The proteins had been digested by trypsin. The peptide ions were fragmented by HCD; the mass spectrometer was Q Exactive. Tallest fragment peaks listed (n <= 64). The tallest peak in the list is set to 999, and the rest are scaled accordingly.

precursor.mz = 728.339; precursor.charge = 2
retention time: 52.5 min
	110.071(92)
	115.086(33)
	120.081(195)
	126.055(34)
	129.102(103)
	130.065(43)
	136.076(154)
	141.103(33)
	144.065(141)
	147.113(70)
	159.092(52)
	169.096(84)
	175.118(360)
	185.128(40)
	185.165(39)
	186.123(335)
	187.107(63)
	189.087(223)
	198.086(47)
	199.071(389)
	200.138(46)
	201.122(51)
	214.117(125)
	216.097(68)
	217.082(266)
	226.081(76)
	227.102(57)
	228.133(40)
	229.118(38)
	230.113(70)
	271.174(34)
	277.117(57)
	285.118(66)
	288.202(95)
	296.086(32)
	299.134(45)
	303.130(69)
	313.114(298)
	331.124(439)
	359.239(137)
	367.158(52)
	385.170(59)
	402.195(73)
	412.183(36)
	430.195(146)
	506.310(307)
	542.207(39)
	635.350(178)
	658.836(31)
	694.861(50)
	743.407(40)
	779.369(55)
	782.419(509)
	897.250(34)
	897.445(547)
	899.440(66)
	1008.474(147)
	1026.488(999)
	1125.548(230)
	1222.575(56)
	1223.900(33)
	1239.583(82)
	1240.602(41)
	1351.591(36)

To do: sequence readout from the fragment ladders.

The neutral mass is 1454.663 Da for the 2+ precursor at m/z 728.339.

Stepping through the y ions from the C-terminus, beginning from water plus a proton (19.018):
y1 175.118: +156.100 = R
y2 288.202: +113.084 = L/I
y3 359.239: +71.037 = A
y4 506.310: +147.071 = F
y5 635.350: +129.040 = E
y6 782.419: +147.069 = F
y7 897.445: +115.026 = D
y8 1026.488: +129.043 = E
y9 1125.548: +99.060 = V
Remaining mass between the last y ion and MH+: 330.12 = a stretch that the mass alone does not identify

Here is the b series, read from the N-terminus and starting from a proton (1.007):
b2 217.082: +216.075 = a gap, perhaps D + T, or E + S
b3 331.124: +114.042 = N
b4 430.195: +99.071 = V

Sequence with mass gaps: [216.075 Da]NVEDFEFALR. L stands for leucine or isoleucine, which have the same mass.

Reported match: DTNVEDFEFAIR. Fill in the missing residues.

216.075 Da is DT, whose residues add up to 216.075.
The whole peptide comes to 1454.668 Da, against 1454.663 measured.

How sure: 99%
Assignments: 120.08 -> F immonium, 175.12 -> y1+, 185.13 -> int AI, 186.12 -> int NV-CO, 189.09 -> a2+, 198.09 -> int TN-H2O, 199.07 -> b2-H2O+, 201.12 -> int VE-CO, 214.12 -> int NV, 216.10 -> int TN, 217.08 -> b2+, 229.12 -> int VE, 271.17 -> y2-NH3+, 277.12 -> int FE, 288.20 -> y2+, 303.13 -> a3+, 313.11 -> b3-H2O+, 331.12 -> b3+, 359.24 -> y3+, 402.20 -> a4+, 412.18 -> b4-H2O+, 430.20 -> b4+, 506.31 -> y4+, 542.21 -> b5-NH3+, 635.35 -> y5+, 782.42 -> y6+, 897.45 -> y7+, 1008.47 -> y8-H2O+, 1026.49 -> y8+, 1125.55 -> y9+, 1222.58 -> y10-NH3+